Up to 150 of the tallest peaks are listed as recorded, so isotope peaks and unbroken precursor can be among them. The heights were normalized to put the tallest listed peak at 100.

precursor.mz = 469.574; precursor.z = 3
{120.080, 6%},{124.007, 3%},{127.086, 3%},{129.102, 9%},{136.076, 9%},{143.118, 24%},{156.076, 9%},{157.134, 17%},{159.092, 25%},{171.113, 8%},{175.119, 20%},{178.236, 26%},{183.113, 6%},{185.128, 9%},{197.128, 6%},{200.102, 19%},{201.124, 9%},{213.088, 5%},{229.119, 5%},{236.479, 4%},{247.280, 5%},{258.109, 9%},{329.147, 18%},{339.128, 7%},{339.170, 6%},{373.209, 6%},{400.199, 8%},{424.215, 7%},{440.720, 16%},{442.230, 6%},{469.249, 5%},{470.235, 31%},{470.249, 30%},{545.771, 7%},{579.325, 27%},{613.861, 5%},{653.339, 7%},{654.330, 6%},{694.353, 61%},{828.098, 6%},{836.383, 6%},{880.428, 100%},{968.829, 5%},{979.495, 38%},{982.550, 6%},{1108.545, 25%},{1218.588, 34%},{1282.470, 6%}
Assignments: y1 +R = 175.119, y4 +EFK = 579.325, y5 +D = 694.353, y6 +W = 880.428, y6^2 = 440.720, y7 +V = 979.495, y8 +E = 1108.545, y10^2 +AQ = 654.330, b2 +VA = 171.113, y5-NH3^2 = 339.170, y8-H2O^2 = 545.771, y9-H2O = 1218.588, a2 = 143.118, int(AQ) = 200.102, int(EV-CO) = 201.124, int(EV) = 229.119, int(QE) = 258.109, int(AQE) = 329.147, imm. F = 120.080, imm. W = 159.092
Possible peptides: {"VAQEVWDEFKR": 0.99}
Calculated monoisotopic mass: 1405.6990 Da
Matched intensity: 65%
Taxon: Trichoplusia ni
Precursor neutral mass: 1405.700 Da
Residues whose order the peaks leave open: E8-K10

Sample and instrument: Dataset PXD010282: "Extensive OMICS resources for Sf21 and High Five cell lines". The study's record names Spodoptera frugiperda and Trichoplusia ni. Recorded for this sample: strain: High Five; material: cells; extract: tryptic peptides, high pH reversed-phase prefractionated; method: MaxQuant Andromeda peak list, HCD FTMS. The digesting enzyme was trypsin. Processing: isotope clusters collapsed and converted to charge 1; other peaks left as measured.